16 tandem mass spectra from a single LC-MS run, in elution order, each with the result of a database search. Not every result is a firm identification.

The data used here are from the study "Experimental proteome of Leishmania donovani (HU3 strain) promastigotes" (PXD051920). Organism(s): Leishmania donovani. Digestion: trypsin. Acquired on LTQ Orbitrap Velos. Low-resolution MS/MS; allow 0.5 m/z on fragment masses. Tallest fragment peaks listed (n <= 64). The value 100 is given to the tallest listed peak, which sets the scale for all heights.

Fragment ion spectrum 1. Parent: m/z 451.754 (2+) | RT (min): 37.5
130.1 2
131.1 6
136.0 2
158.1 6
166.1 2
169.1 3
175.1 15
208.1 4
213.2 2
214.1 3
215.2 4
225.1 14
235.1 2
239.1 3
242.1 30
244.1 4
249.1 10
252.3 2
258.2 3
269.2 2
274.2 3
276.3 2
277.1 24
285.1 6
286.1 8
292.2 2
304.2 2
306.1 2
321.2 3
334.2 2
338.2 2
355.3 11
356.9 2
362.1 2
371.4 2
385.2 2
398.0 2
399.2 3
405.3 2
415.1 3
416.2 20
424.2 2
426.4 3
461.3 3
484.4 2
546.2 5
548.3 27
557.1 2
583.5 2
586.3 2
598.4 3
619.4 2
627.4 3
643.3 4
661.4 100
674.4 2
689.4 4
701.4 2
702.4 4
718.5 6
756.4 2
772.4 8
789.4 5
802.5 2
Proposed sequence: LQLSNAEK
Match confidence: very likely
Close rivals: -
Modified residues: none
Ions assigned:
661.4	y6
242.1	b2
548.3	y5
225.1	b2-NH3
355.3	b3
772.4	y7-NH3
789.4	y7
643.3	y6-H2O
461.3	y4
258.2	y2-H2O
627.4	b6
214.1	a2
424.2	b4-H2O
756.4	b7
338.2	b3-NH3

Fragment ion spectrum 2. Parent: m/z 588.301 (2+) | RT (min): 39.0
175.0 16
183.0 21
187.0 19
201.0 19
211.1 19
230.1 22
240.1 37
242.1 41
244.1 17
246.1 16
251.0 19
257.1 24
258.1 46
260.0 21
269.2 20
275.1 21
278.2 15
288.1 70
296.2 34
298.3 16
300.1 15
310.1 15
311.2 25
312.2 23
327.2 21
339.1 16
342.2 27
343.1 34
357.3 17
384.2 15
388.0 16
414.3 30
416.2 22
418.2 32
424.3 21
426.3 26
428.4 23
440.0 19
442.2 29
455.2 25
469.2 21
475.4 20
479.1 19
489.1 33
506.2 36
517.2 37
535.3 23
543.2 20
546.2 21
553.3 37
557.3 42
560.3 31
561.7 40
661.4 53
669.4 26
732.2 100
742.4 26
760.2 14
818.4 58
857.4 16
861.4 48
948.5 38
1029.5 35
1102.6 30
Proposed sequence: VGASEATAAAAEK
Match confidence: near certain
Close rivals: -
Modified residues: none
Ions assigned:
732.2	y8
661.4	y7
861.4	y9
948.5	y10
1029.5	b12
489.1	y5
418.2	y4
560.3	y6
426.3	b5-H2O
669.4	b8-H2O
416.2	a5
543.2	y6-NH3

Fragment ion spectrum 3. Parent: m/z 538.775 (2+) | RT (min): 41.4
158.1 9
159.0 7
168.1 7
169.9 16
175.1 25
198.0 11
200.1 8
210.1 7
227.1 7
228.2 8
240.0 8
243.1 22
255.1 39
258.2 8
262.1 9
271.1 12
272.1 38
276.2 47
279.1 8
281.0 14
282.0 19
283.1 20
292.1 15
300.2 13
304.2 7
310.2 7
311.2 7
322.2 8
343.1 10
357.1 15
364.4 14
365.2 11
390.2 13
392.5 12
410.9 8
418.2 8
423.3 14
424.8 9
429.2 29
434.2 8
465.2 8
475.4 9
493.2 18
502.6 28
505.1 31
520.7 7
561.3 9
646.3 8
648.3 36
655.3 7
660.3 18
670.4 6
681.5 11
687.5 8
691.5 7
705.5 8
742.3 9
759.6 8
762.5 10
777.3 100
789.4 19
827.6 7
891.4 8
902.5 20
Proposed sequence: WLEEESKR
Match confidence: toss-up
Close rivals: -
Ions assigned:
777.3	y6
272.1	a2
648.3	y5
429.2	b3
175.1	y1
902.5	b7
300.2	b2
390.2	y3
158.1	y1-NH3

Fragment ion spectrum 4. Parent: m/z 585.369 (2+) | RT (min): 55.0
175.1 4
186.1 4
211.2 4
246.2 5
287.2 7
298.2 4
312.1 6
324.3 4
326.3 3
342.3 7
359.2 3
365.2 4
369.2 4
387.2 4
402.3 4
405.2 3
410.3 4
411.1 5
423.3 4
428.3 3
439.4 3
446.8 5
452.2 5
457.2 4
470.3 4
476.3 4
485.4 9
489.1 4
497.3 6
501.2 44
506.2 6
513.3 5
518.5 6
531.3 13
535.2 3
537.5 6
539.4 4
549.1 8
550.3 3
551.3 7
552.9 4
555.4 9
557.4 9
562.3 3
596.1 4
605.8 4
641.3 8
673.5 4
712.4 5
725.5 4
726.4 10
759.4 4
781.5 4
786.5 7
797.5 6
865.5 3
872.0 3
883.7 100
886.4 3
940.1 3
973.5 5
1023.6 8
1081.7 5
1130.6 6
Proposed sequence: TGKPLVQVTVK
Match confidence: near certain
Close rivals: -
Modified residues: none
Ions assigned:
883.7	y8
557.4	y5-NH3
1023.6	b10
786.5	y7
287.2	b3
497.3	b5
246.2	y2
673.5	y6
428.3	y4-H2O
865.5	y8-H2O

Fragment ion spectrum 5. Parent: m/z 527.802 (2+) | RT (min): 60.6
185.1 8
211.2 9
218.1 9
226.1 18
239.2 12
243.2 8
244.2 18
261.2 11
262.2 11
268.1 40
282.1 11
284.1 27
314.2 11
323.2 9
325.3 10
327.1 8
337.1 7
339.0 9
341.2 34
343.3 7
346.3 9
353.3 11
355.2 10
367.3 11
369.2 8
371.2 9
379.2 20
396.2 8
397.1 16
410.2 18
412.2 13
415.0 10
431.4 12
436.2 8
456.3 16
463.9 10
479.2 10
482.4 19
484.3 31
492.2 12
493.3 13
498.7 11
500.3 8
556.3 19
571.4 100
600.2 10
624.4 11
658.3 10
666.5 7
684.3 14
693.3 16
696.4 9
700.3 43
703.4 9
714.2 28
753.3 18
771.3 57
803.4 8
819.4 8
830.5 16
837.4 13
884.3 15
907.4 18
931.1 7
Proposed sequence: GLLAEPQGAAK
Match confidence: very likely
Close rivals: -
Modified residues: none
Ions assigned:
571.4	y6
771.3	y8
700.3	y7
484.3	b5
284.1	b3
884.3	y9
837.4	b9
355.2	b4
346.3	y4
218.1	y2
327.1	a4
819.4	b9-H2O
337.1	b4-H2O

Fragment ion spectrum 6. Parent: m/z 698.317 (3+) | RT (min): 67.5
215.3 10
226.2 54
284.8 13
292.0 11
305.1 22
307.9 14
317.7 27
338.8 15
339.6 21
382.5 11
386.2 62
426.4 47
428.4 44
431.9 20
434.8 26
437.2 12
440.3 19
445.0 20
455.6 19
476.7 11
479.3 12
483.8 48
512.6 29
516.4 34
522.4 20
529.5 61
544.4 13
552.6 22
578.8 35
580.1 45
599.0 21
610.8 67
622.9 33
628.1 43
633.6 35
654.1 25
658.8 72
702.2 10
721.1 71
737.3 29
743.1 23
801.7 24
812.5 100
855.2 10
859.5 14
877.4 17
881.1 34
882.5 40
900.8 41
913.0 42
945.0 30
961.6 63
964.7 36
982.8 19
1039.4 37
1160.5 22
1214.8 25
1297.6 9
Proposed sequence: unidentified

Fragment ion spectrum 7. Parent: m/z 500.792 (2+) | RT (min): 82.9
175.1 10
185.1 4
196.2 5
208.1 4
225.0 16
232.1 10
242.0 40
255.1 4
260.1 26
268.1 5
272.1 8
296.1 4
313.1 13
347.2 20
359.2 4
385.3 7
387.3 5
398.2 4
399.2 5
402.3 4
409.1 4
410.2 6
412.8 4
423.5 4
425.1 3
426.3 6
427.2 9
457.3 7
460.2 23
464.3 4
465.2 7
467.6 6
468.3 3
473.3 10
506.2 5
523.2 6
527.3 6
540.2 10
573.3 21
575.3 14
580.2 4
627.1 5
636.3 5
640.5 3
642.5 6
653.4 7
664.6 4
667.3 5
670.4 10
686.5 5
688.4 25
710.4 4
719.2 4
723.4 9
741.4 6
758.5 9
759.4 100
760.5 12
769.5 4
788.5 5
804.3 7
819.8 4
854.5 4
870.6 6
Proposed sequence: LQAIDAELK
Match confidence: very likely
Close rivals: -
Modified residues: none
Ions assigned:
759.4	y7
242.0	b2
260.1	y2
688.4	y6
460.2	y4
225.0	b2-NH3
575.3	y5
313.1	b3
760.5	y7 iso1
670.4	y6-H2O
723.4	b7-H2O
523.2	b5-H2O
426.3	b4
409.1	b4-NH3
854.5	b8
296.1	b3-NH3
398.2	a4

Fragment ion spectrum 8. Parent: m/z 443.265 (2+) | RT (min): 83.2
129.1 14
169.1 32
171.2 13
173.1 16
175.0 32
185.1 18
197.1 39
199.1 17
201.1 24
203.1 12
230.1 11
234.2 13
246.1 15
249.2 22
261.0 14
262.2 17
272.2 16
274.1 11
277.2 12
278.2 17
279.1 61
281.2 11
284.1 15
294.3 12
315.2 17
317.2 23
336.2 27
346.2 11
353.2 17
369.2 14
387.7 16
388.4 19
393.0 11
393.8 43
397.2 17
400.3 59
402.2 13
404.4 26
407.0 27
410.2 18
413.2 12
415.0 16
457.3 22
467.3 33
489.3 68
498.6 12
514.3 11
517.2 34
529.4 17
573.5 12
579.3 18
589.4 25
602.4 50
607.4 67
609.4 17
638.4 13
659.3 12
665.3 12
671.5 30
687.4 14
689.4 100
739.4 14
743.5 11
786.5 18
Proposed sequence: VPSLSNLR
Match confidence: very likely
Close rivals: -
Modified residues: none
Ions assigned:
689.4	y6
489.3	y4
602.4	y5
393.8	y7^2
197.1	b2
169.1	a2
175.0	y1
786.5	y7
397.2	b4
284.1	b3
402.2	y3

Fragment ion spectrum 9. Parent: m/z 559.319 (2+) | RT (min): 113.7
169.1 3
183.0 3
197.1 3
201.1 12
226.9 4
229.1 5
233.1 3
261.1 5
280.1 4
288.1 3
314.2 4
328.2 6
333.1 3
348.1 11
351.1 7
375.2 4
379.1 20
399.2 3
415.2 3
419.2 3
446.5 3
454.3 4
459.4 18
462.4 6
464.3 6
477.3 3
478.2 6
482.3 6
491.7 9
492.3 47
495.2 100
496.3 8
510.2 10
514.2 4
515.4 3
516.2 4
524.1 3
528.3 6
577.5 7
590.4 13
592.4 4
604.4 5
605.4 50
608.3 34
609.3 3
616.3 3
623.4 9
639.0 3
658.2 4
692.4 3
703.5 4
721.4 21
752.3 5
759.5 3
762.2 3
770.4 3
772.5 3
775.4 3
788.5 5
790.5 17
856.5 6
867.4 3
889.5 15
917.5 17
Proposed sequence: DLVSLQSSIR
Match confidence: very likely
Close rivals: -
Modified residues: none
Ions assigned:
790.5	y7
889.5	y8
590.4	y5
201.1	a2
510.2	b5-H2O
528.3	b5
328.2	b3
229.1	b2
703.5	y6
375.2	y3
772.5	y7-H2O
415.2	b4
288.1	y2

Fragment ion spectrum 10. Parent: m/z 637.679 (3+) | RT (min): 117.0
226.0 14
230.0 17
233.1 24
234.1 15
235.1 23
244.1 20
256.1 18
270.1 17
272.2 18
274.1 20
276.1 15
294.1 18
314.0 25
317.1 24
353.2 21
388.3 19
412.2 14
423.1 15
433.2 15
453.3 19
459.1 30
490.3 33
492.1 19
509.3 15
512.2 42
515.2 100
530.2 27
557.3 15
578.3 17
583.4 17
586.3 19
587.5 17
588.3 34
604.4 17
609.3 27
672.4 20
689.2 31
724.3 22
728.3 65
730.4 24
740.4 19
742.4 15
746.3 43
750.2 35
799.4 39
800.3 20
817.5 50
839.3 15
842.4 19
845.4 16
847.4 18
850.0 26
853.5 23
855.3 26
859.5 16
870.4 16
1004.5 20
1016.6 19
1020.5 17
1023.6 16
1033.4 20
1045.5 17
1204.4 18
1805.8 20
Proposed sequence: VLSHSFAPAIAAGTEAAAAR
Match confidence: near certain
Close rivals: -
Modified residues: none
Ions assigned:
728.3	y8-H2O
817.5	y9
746.3	y8
512.2	b10^2
799.4	y9-H2O
588.3	y6
689.2	y7
459.1	y5
850.0	y18^2
317.1	y3
724.3	b7-H2O
672.4	y7-NH3
800.3	y9-H2O iso1
388.3	y4
272.2	a3
230.0	y5^2
583.4	b12^2
1023.6	b10
870.4	y10-H2O
742.4	b7
839.3	b8

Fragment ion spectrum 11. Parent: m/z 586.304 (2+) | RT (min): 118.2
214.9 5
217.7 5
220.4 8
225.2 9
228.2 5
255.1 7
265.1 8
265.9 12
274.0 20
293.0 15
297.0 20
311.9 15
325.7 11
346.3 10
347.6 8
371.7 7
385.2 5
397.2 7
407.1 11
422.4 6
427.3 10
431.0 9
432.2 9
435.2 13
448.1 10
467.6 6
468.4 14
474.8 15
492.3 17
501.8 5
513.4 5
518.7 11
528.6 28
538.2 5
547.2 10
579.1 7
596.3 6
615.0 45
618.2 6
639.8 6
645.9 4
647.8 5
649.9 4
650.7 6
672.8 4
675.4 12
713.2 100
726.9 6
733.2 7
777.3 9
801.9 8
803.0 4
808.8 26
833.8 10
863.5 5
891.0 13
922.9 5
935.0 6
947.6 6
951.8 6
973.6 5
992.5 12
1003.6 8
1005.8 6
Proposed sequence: unidentified

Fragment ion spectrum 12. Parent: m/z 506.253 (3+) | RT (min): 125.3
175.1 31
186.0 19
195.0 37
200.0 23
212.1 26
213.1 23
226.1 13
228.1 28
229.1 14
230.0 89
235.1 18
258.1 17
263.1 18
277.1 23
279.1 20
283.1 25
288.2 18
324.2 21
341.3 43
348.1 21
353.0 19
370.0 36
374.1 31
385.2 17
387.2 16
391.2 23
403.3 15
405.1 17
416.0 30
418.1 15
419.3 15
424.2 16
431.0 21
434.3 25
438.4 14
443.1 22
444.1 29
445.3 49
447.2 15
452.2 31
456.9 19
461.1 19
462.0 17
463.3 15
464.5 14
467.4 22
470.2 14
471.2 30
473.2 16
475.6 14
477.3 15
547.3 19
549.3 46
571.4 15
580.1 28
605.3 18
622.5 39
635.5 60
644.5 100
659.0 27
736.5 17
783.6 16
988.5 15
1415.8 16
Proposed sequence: unidentified

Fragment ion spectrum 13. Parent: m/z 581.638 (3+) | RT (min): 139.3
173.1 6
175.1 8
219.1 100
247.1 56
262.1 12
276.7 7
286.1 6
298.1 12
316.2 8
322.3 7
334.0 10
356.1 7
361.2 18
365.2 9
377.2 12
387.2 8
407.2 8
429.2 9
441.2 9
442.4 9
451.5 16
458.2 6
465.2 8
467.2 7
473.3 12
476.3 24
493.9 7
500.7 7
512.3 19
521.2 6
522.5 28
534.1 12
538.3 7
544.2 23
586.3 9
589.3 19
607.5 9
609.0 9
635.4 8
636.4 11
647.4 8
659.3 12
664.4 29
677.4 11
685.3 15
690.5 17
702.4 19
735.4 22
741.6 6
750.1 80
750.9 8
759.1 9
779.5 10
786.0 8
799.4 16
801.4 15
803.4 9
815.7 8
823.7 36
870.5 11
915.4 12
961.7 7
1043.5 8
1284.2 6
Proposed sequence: none found

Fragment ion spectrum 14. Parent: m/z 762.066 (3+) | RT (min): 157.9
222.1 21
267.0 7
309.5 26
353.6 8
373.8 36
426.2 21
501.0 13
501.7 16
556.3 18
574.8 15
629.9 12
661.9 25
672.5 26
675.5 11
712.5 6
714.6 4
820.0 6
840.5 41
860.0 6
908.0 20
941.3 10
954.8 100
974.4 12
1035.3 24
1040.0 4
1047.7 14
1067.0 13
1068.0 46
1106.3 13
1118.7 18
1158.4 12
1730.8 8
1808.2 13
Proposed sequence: no reliable match

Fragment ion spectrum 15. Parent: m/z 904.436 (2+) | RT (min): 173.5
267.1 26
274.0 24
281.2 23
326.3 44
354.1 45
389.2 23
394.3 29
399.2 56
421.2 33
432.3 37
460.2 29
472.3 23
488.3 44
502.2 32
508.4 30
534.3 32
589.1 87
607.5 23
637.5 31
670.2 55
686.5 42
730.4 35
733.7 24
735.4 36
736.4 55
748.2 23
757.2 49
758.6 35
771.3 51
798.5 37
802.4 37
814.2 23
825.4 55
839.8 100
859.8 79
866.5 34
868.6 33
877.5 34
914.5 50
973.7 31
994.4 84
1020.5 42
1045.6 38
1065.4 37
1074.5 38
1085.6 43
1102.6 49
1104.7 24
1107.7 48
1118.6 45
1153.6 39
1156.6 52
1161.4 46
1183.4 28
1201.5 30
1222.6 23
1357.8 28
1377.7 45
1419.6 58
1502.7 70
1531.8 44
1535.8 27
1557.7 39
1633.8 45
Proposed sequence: DVWADNLEEEFATIR
Match confidence: near certain
Close rivals: -
Modified residues: none
Ions assigned:
994.4	y8
1419.6	b12
736.4	y6
1107.7	y9
1633.8	b14
1201.5	b10
460.2	y4
1183.4	b10-H2O
389.2	y3
607.5	y5
472.3	b4

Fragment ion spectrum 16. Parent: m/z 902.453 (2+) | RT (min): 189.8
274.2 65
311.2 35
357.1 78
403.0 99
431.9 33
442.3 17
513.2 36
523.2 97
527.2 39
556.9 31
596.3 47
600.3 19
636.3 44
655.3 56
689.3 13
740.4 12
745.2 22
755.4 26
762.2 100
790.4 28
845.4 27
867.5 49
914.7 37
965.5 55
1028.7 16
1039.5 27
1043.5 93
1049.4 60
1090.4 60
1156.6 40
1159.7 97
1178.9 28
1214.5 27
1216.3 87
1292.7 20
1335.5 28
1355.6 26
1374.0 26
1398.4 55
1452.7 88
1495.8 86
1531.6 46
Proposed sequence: not identified